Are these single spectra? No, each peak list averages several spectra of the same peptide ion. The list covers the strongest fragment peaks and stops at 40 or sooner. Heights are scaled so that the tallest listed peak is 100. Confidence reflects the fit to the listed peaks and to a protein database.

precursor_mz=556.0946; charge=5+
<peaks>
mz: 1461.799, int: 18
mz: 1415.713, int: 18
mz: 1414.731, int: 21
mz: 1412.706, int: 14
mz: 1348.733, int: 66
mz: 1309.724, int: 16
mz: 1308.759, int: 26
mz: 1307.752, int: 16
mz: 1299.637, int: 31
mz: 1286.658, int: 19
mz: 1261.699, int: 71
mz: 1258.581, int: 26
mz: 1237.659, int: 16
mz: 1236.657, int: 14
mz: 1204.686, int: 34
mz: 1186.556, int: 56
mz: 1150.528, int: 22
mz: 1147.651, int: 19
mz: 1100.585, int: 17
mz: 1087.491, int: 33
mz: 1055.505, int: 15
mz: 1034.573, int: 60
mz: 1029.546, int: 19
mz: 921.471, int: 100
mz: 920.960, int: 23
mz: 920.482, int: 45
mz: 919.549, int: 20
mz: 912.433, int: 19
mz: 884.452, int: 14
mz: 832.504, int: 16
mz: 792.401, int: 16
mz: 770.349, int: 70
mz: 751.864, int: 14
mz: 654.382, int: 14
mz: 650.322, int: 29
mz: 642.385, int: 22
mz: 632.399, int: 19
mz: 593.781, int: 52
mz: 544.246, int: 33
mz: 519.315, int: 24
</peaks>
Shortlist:
- SHLMSDVP(ox)YGVLLSGGLDSSIISAITK	tentative
- SHLM(ox)SDVPYGVLLSGGLDSSIISAITK	doubtful
The fragments leave the site open.
Protein match: Asparagine synthetase B [glutamine-hydrolyzing] (asnB, P22106)
Assignments under the best match:
<peaks>
mz: 1461.799, int: 18 = ?
mz: 1415.713, int: 18 = ?
mz: 1414.731, int: 21 = ?
mz: 1412.706, int: 14 = ?
mz: 1348.733, int: 66 = y14
mz: 1309.724, int: 16 = ?
mz: 1308.759, int: 26 = ?
mz: 1307.752, int: 16 = ?
mz: 1299.637, int: 31 = ?
mz: 1286.658, int: 19 = ?
mz: 1261.699, int: 71 = y13
mz: 1258.581, int: 26 = ?
mz: 1237.659, int: 16 = ?
mz: 1236.657, int: 14 = ?
mz: 1204.686, int: 34 = y12
mz: 1186.556, int: 56 = ?
mz: 1150.528, int: 22 = ?
mz: 1147.651, int: 19 = y11
mz: 1100.585, int: 17 = ?
mz: 1087.491, int: 33 = ?
mz: 1055.505, int: 15 = ?
mz: 1034.573, int: 60 = y10
mz: 1029.546, int: 19 = ?
mz: 921.471, int: 100 = ?
mz: 920.960, int: 23 = ?
mz: 920.482, int: 45 = ?
mz: 919.549, int: 20 = y9
mz: 912.433, int: 19 = ?
mz: 884.452, int: 14 = ?
mz: 832.504, int: 16 = ?
mz: 792.401, int: 16 = ?
mz: 770.349, int: 70 = b7
mz: 751.864, int: 14 = ?
mz: 654.382, int: 14 = ?
mz: 650.322, int: 29 = ?
mz: 642.385, int: 22 = ?
mz: 632.399, int: 19 = y6
mz: 593.781, int: 52 = ?
mz: 544.246, int: 33 = ?
mz: 519.315, int: 24 = y5
</peaks>

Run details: This one is from Escherichia coli. MS/MS fragmentation: HCD.